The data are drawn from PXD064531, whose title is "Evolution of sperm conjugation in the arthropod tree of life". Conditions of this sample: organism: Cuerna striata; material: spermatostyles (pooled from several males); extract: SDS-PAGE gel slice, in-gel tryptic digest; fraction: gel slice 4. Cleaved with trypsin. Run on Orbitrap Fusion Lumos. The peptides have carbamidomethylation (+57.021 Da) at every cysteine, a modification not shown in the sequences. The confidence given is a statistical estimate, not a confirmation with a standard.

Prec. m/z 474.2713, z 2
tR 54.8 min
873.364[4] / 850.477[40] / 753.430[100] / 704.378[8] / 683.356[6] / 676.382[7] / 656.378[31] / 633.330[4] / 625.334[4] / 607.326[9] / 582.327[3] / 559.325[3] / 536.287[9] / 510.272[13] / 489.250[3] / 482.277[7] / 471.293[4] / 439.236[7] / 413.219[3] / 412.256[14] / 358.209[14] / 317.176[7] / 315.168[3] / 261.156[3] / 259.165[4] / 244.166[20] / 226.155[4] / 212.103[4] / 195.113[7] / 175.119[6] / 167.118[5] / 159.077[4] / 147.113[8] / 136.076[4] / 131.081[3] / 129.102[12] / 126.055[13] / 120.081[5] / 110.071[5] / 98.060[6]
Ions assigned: 147.113 (y1 +K), 244.166 (y2 +P), 412.256 (y4 +PA), 559.325 (y5 +F), 656.378 (y6 +P), 753.430 (y7 +P), 850.477 (y8 +P), 195.113 (b2 +PP), 536.287 (b5 +PPF), 704.378 (b7 +PA), 129.102 (y1-H2O), 226.155 (y2-H2O), 167.118 (a2), 676.382 (a7), 413.219 (internal PFPA), 439.236 (internal PPPF), 510.272 (internal PPFPA), 607.326 (internal PPPFPA), 120.081 (Imm-F)
Ranking:
#1 PPPPFPAPK - confident
Modified residues: none; Chemical formula: C48H70N10O10; Monoisotopic mass: 946.5276 Da; Error: +0.4 ppm; Bonds covered: 7 of 8; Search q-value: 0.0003; Neutral mass: 946.528 Da; Specificity: one end was not made by the enzyme; Residues whose order the peaks leave open: P6-A7